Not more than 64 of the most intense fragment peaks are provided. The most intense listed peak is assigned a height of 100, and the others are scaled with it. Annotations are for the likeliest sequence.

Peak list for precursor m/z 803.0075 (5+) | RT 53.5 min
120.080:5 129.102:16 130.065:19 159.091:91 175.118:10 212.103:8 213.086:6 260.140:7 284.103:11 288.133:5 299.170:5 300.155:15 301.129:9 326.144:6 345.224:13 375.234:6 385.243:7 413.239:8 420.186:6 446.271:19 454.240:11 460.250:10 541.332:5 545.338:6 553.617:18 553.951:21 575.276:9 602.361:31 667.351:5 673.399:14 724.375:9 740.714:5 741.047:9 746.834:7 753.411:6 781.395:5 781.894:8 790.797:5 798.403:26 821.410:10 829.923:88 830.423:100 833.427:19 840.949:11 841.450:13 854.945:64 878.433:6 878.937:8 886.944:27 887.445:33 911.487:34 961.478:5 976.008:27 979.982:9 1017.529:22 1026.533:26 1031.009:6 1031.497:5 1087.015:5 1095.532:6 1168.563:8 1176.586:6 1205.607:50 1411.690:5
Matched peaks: 120.080 is imm F, 159.091 is imm W, 175.118 is y1, 212.103 is NP internal, 213.086 is PD internal, 260.140 is TW-CO internal, 288.133 is TW internal, 299.170 is AGVA internal, 300.155 is b3, 301.129 is WN internal, 326.144 is NPN internal, 375.234 is y3, 385.243 is a4, 413.239 is b4, 446.271 is y4, 454.240 is PNNK internal, 541.332 is b5, 545.338 is y5, 553.617 is y15+++, 553.951 is y15+++ isotope, 602.361 is y6, 667.351 is y12++, 673.399 is y7, 724.375 is y13++, 753.411 is b7, 781.395 is y14++, 781.894 is y14++ isotope, 798.403 is b15++, 821.410 is y15-NH3++, 829.923 is y15++, 830.423 is y15++ isotope, 833.427 is y8, 854.945 is b16++, 878.433 is y16-NH3++, 878.937 is y16-NH3++ isotope, 886.944 is y16++, 887.445 is y16++ isotope, 911.487 is b17++, 961.478 is y9, 976.008 is b18++, 979.982 is y17++, 1017.529 is b19-H2O++, 1026.533 is b19++, 1176.586 is b21++, 1205.607 is y11
Top candidate: LN[+0.9840]ALKPDNRIESEGGLIETWNPNNKPFQC[+57.0215]AGVALSR at M+1
Probability correct: 0.80
Other possibilities: none

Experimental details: Sample details: organism: Glycine max; material: soybean protein isolate; extract: alkaline extraction, acid precipitation, soluble at pH 7.2, ultrafiltration 3 kDa. Proteins were cut into peptides with trypsin. Instrument = Orbitrap Exploris 480; fragmentation = HCD.